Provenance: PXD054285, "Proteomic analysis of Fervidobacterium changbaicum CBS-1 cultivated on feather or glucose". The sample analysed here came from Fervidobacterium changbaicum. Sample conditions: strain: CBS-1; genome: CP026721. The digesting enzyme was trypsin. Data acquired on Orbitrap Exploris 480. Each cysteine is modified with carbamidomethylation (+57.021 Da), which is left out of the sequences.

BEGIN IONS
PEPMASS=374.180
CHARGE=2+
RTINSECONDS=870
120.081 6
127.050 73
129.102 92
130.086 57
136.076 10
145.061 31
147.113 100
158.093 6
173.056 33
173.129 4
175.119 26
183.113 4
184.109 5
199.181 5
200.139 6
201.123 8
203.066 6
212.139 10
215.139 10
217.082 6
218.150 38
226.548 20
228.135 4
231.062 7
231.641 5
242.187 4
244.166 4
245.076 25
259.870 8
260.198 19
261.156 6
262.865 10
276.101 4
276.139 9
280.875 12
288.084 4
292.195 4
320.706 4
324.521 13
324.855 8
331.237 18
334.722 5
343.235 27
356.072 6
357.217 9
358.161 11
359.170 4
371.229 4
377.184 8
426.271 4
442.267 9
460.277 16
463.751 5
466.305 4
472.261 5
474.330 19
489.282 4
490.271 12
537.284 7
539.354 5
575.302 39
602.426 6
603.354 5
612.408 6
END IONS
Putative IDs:
* GDDELAK, firm
Modifications: none; Backbone bonds with an ion: 5 of 6; Protein: PLP-dependent aminotransferase family protein (CBS1_01045, A0ABX5QUP2); Residues: 72-78; Neutral mass: 746.345 Da; Cleavage: one end was not made by the enzyme; Order not fixed by the main ion series: G1-D2
Peak identities: 129.102 = y1-H2O+ | 130.086 = y1-NH3+ | 145.061 = a2+ | 147.113 = y1+ | 173.056 = b2+ | 200.139 = y2-H2O+ | 201.123 = y2-NH3+ | 218.150 = y2+ | 288.084 = b3+ | 331.237 = y3+ | 358.161 = internal DEL | 442.267 = y4-H2O+ | 460.277 = y4+ | 575.302 = y5+